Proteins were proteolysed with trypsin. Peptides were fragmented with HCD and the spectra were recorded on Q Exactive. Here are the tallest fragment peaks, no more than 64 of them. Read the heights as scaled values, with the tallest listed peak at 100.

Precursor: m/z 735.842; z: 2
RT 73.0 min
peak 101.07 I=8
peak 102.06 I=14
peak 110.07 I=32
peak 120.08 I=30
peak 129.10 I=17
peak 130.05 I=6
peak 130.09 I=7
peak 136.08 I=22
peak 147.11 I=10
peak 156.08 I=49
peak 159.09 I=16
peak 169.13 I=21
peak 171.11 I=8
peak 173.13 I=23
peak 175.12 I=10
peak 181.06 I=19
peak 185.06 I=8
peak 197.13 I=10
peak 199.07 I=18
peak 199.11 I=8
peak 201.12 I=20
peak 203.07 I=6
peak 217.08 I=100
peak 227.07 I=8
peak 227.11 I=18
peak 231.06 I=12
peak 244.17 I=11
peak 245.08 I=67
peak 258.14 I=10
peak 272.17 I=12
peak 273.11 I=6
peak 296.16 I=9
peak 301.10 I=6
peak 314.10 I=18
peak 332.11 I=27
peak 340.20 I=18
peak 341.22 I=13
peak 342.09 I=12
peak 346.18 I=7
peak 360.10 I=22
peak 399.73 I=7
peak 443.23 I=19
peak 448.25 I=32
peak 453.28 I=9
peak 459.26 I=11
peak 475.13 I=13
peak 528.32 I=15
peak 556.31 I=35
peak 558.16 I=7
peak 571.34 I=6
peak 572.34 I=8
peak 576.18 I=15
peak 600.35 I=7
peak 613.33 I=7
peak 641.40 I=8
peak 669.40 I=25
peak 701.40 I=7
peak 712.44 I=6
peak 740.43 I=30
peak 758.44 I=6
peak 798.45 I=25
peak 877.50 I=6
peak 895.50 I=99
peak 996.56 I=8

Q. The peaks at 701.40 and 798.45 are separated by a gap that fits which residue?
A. Taking the difference yields 97.05, in agreement with proline (P), residue mass 97.05.

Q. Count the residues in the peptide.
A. 13 residues in total.

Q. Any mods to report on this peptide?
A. None to report.

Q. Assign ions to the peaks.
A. 156.08 (y(1) +H), 227.11 (y(2) +A), 340.20 (y(3) +L), 453.28 (y(4) +I), 600.35 (y(5) +F), 701.40 (y(6) +T), 798.45 (y(7) +P), 399.73 (y(7)++), 895.50 (y(8) +P), 448.25 (y(8)++), 996.56 (y(9) +T), 245.08 (b(2) +DE), 360.10 (b(3) +D), 475.13 (b(4) +D), 576.18 (b(5) +T), 877.50 (y(8)-H2O), 227.07 (b(2)-H2O), 342.09 (b(3)-H2O), 558.16 (b(5)-H2O), 217.08 (a(2)), 332.11 (a(3)), 171.11 (int. TP-CO), 199.11 (int. TP), 203.07 (int. DD-CO), 231.06 (int. DD), 296.16 (int. TPP), 346.18 (int. PTF), 443.23 (int. PPTF), 459.26 (int. PTFI), 556.31 (int. PPTFI), 572.34 (int. PTFIL), 669.40 (int. PPTFIL), 102.06 (imm. E), 110.07 (imm. H), 120.08 (imm. F)

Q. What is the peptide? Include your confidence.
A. DEDDTPPTFILAH
Reliability: 0.99

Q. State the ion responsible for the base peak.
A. Ion: a(2). m/z: 217.08. Corresponds to the first 2 residues (DE), charge 1+, minus CO.